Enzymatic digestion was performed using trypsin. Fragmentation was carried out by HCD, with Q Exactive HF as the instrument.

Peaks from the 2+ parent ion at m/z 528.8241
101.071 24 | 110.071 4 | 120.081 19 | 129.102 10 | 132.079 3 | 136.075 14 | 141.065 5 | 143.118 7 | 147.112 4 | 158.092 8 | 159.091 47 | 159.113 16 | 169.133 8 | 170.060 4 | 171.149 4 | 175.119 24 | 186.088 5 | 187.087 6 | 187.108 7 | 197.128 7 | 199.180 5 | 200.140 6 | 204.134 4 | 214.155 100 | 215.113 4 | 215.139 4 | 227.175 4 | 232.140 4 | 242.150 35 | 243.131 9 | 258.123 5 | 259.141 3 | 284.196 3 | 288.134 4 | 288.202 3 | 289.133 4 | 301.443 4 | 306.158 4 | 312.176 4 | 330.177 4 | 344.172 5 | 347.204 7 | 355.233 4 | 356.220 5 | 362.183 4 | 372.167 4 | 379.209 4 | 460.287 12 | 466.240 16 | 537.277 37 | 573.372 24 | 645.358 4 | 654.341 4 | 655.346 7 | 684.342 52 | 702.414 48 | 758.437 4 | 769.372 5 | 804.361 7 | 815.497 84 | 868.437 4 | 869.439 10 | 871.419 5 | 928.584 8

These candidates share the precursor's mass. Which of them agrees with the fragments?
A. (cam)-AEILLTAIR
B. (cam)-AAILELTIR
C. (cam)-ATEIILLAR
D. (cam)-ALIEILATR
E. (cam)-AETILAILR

D

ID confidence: fairly confident
Peak identities: 101.071 -> a1, 158.092 -> y1-NH3, 175.119 -> y1, 199.180 -> LI-CO internal, 214.155 -> a2, 227.175 -> LI internal, 242.150 -> b2, 259.141 -> y2-NH3, 330.177 -> y3-NH3, 347.204 -> y3, 355.233 -> b3, 356.220 -> LIE internal, 460.287 -> y4, 573.372 -> y5, 702.414 -> y6, 815.497 -> y7, 928.584 -> y8